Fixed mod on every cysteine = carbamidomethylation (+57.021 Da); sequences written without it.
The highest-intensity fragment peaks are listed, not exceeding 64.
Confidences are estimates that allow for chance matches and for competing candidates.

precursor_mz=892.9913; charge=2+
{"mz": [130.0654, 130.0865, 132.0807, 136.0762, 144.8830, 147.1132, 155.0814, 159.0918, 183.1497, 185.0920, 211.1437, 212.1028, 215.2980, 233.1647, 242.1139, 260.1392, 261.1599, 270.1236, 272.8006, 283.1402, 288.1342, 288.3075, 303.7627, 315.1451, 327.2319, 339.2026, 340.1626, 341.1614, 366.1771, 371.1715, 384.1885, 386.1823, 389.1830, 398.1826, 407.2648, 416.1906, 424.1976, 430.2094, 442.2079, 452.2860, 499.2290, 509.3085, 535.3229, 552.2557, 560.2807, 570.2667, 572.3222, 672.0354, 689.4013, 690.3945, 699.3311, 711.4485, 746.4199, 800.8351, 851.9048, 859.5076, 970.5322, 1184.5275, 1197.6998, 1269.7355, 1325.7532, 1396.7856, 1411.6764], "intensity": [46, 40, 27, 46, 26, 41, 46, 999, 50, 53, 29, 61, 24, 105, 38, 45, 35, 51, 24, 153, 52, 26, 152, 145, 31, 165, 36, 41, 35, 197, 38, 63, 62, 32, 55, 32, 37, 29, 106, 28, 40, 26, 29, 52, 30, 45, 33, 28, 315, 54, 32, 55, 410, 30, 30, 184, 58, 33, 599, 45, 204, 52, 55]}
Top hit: TTWAGAPLQLGPGQFLK
Chance of being right: 99%
Mass error: +3.3 ppm; Matched intensity: 82%; Bonds covered: 9 of 16; Source protein: Nestin (NES, F6YXF3); Residues: 1763-1779; Protein's organism: Equus caballus; Observed mass: 1783.968 Da; Order not shown by the fragments: T1-W3, G5-A6, P7-Q9, P12-G13, F15-L16
Explained peaks: y1 147.11; y3 407.26; y4 535.32; y6 689.40; y7 746.42; y8 859.51; y11 1197.70; y13 1325.75; y14 1396.79; b3 389.18; y1-NH3 130.09; y9-NH3 970.53; y14-NH3^2 690.39; b2-H2O 185.09; b3-H2O 371.17; b4-H2O 442.21; b5-H2O 499.23; b6-H2O 570.27; int(GP) 155.08; int(PL-CO) 183.15; int(PL) 211.14; int(GPG) 212.10; int(FL-CO) 233.16; int(TW-CO) 260.14; int(FL) 261.16; int(TW-H2O) 270.12; int(PGQ) 283.14; int(TW) 288.13; int(WAG) 315.15; int(PLQ) 339.20; int(GPGQ) 340.16; int(WAGA) 386.18; int(TWAG) 416.19; int(PGQF) 430.21; int(PLQL) 452.29; int(PLQLG) 509.31; imm. W 159.09

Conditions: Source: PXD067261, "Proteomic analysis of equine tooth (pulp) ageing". The sample comes from Equus caballus. Experimental condition: material: dental pulp of cheek tooth; extract: guanidine hydrochloride extract. The proteins underwent trypsin digestion. For these measurements the instrument was Q Exactive HF.